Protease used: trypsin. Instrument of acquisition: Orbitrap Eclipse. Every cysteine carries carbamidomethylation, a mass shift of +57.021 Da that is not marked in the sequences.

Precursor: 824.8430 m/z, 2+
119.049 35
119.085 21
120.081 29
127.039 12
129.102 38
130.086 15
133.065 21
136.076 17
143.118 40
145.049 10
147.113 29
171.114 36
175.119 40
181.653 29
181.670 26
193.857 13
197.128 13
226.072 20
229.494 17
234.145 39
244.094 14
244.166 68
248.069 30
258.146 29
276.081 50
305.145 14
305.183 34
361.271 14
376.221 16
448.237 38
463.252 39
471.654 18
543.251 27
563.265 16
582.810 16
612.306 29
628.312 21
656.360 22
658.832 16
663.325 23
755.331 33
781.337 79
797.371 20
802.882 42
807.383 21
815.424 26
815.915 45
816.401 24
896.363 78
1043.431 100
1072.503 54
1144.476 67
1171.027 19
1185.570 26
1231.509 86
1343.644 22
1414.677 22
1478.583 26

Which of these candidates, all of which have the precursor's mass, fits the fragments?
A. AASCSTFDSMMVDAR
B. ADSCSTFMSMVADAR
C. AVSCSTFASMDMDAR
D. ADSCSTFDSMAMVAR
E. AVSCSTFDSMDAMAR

E.

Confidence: near certain
Peak identities:
1043.431	y9
1231.509	y11
781.337	y7
896.363	y8
1144.476	y10
143.118	a2
175.119	y1
448.237	y4
171.114	b2
120.081	imm(F)
258.146	b3
1478.583	y13
563.265	y5
Likely co-fragmented peptide: AERGEPDLGFISAASK (2+, m/z 824.42): y1 147.113, y2 234.145, y3 305.183, y4 376.221, y5 463.252, b5 543.251, b7 755.331, b10 1072.503